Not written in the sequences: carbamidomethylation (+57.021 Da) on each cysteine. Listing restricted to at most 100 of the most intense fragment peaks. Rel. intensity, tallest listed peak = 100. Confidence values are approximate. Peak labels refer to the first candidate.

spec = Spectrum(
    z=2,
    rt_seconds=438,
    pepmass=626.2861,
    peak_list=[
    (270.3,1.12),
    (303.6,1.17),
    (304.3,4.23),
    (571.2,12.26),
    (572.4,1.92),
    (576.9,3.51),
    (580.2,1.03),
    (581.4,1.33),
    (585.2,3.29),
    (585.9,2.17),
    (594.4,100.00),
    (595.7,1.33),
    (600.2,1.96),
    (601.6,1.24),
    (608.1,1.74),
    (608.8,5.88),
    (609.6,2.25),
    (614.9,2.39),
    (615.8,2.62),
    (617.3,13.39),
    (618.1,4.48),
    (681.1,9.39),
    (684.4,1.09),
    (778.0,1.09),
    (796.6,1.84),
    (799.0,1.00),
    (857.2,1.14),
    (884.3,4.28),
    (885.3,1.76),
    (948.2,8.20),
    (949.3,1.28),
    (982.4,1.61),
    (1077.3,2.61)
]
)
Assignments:
- 304.3: y2
- 571.2: b5
- 572.4: b5 isotope
- 617.3: prec-H2O++
- 681.1: y5
- 948.2: b8
- 949.3: b8 isotope
- 1077.3: b9
Proposed peptide: LRGEDTM[+15.9949]EER [99%]
Mods: oxidation on M7
Formula: C48H82N16O21S
Theoretical neutral mass: 1250.5561 Da
Bonds covered: 3 of 9
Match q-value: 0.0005
Source protein: Small ribosomal subunit protein uS7 (rpsG, A0A2T5IPA7)
Location: 110-119
Taxon: Trichococcus patagoniensis
Order not shown by the fragments: L1-D5, T6-E8

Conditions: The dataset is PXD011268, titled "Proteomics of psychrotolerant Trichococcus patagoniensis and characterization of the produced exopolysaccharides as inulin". Organism: Trichococcus patagoniensis. The study examines cold adaptation in the psychrotolerant bacterium Trichococcus patagoniensis, which grows best at 30 °C but can grow below 0 °C and produces exopolysaccharide in the cold. Proteomes of cells grown at 0 °C and 30 °C were compared in quadruplicate cultures. Each sample was split into 4 gel slices, and the exopolysaccharide was characterised. Conditions of this sample: strain: DSM 18806T; material: cells; treatment: growth at 30 °C; extract: French press lysate, in-gel tryptic digest; fraction: gel slice d. The peptides result from digestion with trypsin. Instrument: LTQ Orbitrap (fragmentation by CID). Fragment m/z values are accurate only to about 0.5.